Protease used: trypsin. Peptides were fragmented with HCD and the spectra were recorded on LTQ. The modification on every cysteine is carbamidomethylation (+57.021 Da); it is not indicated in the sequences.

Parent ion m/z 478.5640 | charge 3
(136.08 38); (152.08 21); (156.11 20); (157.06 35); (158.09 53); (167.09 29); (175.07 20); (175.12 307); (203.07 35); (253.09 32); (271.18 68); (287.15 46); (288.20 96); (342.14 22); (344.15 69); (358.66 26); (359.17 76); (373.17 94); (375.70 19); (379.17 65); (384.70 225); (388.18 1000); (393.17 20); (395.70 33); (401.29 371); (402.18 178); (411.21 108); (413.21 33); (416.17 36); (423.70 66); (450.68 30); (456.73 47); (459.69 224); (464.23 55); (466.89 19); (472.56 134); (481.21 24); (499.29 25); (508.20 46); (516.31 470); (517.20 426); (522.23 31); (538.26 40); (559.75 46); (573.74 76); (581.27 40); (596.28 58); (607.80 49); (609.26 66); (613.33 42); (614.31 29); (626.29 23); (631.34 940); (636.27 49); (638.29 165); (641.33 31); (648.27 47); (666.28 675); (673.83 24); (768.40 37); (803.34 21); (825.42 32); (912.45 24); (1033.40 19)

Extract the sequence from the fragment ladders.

Precursor record: m/z 478.5640 | charge 3+ | neutral mass 1432.670 Da.

Starting from water plus a proton (19.018), the y series reads from the C-terminus:
y1 175.12: +156.10 = R
y2 288.20: +113.08 = L/I
y3 401.29: +113.09 = L/I
y4 516.31: +115.02 = D
y5 631.34: +115.03 = D
y6 768.40: +137.06 = H
y7 825.42: +57.02 = G
y8 912.45: +87.03 = S
Last y ion to whole peptide (MH+): 521.23 = unidentified residues

Start at 1.007 (a proton) and follow the b series from the N-terminus:
b2 203.07: +202.06 = tentatively A + M, or D + S, order unknown
b3 359.17: +156.10 = R
b4 522.23: +163.06 = Y
b5 609.26: +87.03 = S
b6 666.28: +57.02 = G
b7 803.34: +137.06 = H
b9 1033.40: +230.06 = a mass that would fit D + D
The last b ion falls 382.27 short of MH+ minus water, which corresponds to unidentified residues

Partial sequence: [202.06]RYSGHDDLLR. L is written for L/I.

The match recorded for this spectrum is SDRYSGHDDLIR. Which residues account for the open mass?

202.06: SD, 202.059 by calculation
Total: 1432.670 Da calculated, 1432.670 Da from the precursor.

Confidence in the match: confident, 99%
Explained peaks: 631.34 [y(5)], 666.28 [b(6)], 516.31 [y(4)], 517.20 [b(9)^2], 401.29 [y(3)], 175.12 [y(1)], 384.70 [y(6)^2], 459.69 [b(8)^2], 402.18 [b(7)^2], 638.29 [a(6)], 472.56 [precursor-18^3], 411.21 [y(10)^3], 288.20 [y(2)], 359.17 [b(3)], 573.74 [b(10)^2], 344.15 [int. DDL], 271.18 [y(2)-17], 609.26 [b(5)], 464.23 [int. RYSG], 158.09 [y(1)-17], 607.80 [y(10)-17^2], 648.27 [b(6)-18], 456.73 [y(8)^2], 508.20 [b(9)-18^2], 613.33 [y(5)-18], 538.26 [y(9)^2], 581.27 [a(5)], 136.08 [Imm-Y], 768.40 [y(6)], 203.07 [b(2)], 413.21 [y(7)^2], 825.42 [y(7)], 253.09 [int. HD], 522.23 [b(4)], 450.68 [b(8)-18^2], 614.31 [y(5)-17], 499.29 [y(4)-17], 673.83 [y(11)^2], 481.21 [int. HDDL], 912.45 [y(8)], 342.14 [b(3)-17], 803.34 [b(7)], 393.17 [b(7)-18^2], 175.07 [a(2)], 1033.40 [b(9)], 375.70 [y(6)-18^2]